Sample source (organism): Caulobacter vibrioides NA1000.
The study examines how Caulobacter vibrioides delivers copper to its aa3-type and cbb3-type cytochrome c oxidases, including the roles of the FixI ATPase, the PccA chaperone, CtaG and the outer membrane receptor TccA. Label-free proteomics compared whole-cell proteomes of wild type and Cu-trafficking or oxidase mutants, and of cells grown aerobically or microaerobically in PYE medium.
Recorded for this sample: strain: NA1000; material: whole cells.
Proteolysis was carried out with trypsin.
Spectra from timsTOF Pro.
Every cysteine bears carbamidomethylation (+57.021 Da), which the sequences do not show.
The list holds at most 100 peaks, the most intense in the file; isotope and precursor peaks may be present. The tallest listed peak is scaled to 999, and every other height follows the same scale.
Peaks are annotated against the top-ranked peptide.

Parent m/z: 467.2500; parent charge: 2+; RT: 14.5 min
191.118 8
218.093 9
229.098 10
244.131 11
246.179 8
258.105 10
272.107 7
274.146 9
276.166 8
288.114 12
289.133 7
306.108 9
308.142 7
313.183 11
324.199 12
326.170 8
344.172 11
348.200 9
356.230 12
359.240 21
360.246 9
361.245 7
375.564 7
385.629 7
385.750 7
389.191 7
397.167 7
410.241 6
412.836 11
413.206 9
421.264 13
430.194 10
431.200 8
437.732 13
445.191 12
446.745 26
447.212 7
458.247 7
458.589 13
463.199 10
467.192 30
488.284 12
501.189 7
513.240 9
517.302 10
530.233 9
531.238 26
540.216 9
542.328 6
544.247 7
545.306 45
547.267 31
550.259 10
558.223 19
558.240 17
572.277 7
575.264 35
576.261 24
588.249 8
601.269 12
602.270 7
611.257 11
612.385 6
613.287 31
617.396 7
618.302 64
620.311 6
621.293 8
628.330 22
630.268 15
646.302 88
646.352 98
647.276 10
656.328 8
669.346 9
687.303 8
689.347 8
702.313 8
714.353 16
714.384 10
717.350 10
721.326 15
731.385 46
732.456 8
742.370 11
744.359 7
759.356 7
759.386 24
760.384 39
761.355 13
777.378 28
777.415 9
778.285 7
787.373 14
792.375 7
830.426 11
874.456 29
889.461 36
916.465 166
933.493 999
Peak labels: y3+ +ALR at 359.240 | y4+ +E at 488.284 | y5+ +G at 545.306 | y6+ +T at 646.352 | b3+ +RMT at 389.191 | b5+ +GE at 575.264 | b6+ +A at 646.302 | b7+ +L at 759.386 | b5-NH3+ at 558.240 | b7-NH3+ at 742.370 | a5+ at 547.267 | a6+ at 618.302 | a7+ at 731.385 | parent-H2O++ at 458.247 | parent+ at 933.493 | y3+ isotope at 360.246
Possible peptides:
  RMTGEALR: 0.99
Modified residues: none | Molecular formula: C37H68N14O12S | Precursor mass error: -0.8 ppm | Backbone bonds with an ion: 6 of 7 | From protein: Acetyltransferase (CCNA_00407, A0A0H3C5T4) | Protein positions: 147-154 | Neutral mass: 932.485 Da | Order not shown by the fragments: R1-M2